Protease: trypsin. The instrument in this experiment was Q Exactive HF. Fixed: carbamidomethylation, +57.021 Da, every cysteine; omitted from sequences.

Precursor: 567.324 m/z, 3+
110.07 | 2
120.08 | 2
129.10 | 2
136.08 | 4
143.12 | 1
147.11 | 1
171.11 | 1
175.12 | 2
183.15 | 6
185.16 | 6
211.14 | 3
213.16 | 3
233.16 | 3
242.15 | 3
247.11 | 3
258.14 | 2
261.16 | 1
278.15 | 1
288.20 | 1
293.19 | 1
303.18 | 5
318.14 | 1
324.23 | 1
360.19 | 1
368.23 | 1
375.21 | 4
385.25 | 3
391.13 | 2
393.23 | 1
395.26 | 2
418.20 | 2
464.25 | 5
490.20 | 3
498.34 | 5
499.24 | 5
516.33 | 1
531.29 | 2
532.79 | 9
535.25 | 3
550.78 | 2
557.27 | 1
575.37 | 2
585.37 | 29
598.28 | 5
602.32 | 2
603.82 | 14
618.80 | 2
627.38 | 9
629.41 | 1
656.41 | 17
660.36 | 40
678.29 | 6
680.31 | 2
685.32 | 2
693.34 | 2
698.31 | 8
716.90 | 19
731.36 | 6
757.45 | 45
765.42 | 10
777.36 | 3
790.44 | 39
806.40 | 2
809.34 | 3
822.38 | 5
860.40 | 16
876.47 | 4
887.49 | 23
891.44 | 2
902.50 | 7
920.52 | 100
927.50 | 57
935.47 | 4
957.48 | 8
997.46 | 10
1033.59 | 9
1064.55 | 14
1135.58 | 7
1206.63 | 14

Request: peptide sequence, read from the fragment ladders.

Precursor neutral mass is 1698.950 Da (m/z 567.324, charge state 3+).

y fragments, read from the C-terminus, starting with one water and one proton (19.018):
y1 175.12: +156.10 = R
y2 288.20: +113.08 = L/I
y3 385.25: +97.05 = P
y4 498.34: +113.09 = L/I
y5 627.38: +129.04 = E
y6 790.44: +163.06 = Y
y7 927.50: +137.06 = H
y8 1064.55: +137.05 = H
y9 1135.58: +71.03 = A
y10 1206.63: +71.05 = A
The whole peptide (MH+) lies 493.33 above the last y ion, matching a stretch of undetermined residues

Together the steps give (493.33 Da)AAHHYELPLR, with each open stretch written as its mass. L = Leu or Ile.

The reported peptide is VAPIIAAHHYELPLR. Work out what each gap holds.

VAPII weighs 493.326, for the gap of 493.33.
The peptide's calculated mass is 1698.957 Da.

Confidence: confident, 99%
Fragment ions: 927.50 y7 | 660.36 y11(2+) | 790.44 y6 | 716.90 y12(2+) | 1064.55 y8 | 1206.63 y10 | 603.82 y10(2+) | 765.42 y13(2+) | 627.38 y5 | 532.79 y8(2+) | 1135.58 y9 | 498.34 y4 | 464.25 y7(2+) | 136.08 immonium Y | 385.25 y3 | 175.12 y1 | 110.07 immonium H | 395.26 int(APII) | 393.23 int(IAAH) | 143.12 a2 | 368.23 y3-NH3 | 288.20 y2 | 171.11 b2
Apparently also in the isolation window: VLYTAPTLVR, charge 2, m/z 566.84; its peaks: 213.16 b2 | 585.37 y5 | 656.41 y6 | 757.45 y7 | 920.52 y8